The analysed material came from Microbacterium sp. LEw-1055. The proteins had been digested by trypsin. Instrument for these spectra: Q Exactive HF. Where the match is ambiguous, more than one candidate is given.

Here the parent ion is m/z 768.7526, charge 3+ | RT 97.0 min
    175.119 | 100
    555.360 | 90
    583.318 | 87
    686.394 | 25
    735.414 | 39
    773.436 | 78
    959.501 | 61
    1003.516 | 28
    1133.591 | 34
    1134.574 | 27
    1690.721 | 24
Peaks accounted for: y1 +R 175.119, y5 555.360, y6 +M 686.394, y7 +S 773.436, y9 +DA 959.501, b7 735.414, b11 1133.591
Best hit: GITNLHVPSDVIVDASMPALVR (prob. 0.90)
Molecular formula: C101H170N28O31S | Calculated monoisotopic mass: 2303.2308 Da | Precursor error: +2.3 ppm | Intensity explained: 72% | Cleavages seen: 7 of 21 | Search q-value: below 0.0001 | Source protein: Isocitrate dehydrogenase [NADP] (NS220_11860, A0A147EVQ0) | Order not shown by the fragments: G1-V7, P8-V11, I12-V13, D14-A15, P18-V21